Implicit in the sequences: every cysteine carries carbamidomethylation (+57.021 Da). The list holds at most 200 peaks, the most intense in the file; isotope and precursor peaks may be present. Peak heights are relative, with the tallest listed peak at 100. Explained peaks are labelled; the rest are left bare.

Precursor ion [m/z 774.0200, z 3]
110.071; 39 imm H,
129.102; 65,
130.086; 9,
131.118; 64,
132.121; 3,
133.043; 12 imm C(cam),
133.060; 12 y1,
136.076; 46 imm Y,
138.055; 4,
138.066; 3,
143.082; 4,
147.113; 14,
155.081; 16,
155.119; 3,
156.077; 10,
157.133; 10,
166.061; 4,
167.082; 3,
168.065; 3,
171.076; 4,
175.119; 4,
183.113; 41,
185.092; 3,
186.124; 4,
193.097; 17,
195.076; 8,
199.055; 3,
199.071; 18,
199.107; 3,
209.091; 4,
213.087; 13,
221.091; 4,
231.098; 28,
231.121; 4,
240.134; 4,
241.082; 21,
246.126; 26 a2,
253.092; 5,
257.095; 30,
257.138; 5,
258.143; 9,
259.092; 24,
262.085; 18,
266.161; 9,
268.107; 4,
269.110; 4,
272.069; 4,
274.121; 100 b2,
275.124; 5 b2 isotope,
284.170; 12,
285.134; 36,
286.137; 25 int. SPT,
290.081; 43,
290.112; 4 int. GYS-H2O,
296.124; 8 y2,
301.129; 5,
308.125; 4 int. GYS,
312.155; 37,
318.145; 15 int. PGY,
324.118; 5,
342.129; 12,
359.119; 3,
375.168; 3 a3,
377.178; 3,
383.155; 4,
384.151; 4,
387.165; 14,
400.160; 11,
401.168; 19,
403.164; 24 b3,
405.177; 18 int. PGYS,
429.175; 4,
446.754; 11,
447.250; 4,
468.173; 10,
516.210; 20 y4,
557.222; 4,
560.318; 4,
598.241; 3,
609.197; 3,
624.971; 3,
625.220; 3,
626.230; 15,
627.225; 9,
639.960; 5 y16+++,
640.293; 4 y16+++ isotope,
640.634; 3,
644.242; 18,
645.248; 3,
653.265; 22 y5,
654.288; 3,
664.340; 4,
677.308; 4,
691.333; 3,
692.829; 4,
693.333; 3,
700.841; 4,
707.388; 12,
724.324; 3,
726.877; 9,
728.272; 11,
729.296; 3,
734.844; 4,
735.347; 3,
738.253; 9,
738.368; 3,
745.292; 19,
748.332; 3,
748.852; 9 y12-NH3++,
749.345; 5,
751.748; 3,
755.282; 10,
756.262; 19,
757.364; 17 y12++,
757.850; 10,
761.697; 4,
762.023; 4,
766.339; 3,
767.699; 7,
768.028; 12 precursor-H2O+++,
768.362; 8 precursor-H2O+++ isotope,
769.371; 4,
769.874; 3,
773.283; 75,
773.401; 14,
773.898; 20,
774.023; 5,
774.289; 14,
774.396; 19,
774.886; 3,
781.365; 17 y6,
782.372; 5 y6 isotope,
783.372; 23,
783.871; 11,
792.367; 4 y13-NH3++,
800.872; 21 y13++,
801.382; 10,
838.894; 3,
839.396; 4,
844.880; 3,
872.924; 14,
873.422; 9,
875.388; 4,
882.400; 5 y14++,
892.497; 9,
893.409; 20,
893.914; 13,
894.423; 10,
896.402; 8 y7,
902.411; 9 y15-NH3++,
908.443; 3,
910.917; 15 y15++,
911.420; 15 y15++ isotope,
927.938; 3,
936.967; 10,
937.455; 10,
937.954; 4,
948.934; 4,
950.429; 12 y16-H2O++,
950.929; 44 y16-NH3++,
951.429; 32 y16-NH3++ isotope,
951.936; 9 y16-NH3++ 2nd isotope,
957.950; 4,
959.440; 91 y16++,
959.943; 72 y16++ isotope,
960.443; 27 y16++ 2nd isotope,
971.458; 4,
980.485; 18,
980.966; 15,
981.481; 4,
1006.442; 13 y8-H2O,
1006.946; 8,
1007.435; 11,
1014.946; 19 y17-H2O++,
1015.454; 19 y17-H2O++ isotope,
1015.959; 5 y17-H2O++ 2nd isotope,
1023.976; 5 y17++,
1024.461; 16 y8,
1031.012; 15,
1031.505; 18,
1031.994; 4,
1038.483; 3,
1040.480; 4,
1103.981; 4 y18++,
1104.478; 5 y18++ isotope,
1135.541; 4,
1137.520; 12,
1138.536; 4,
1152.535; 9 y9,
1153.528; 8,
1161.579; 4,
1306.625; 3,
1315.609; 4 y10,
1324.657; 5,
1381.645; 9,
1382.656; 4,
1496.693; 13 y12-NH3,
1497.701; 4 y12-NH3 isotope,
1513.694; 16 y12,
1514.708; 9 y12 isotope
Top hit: ICEPGYSPTYKQDKHYGYN (near certain, 99%)
Chemical formula: C104H146N26O33S
Calculated mass: 2319.0266 Da
Explained intensity: 40%
Bonds covered: 16 of 18
Species: Homo sapiens
Neutral mass: 2319.038 Da
Residues whose order the peaks leave open: P8-T9, Y16-G17

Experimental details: The origin of the sample is Homo sapiens. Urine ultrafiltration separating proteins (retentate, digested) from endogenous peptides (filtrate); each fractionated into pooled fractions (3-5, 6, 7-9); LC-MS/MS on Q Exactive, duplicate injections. The sample: material: urine; clinical group: healthy; extract: protein fraction (ultrafiltration retentate, digested); fraction: fraction 7-9; method: LC-MS/MS, Q Exactive. Fragmentation = HCD.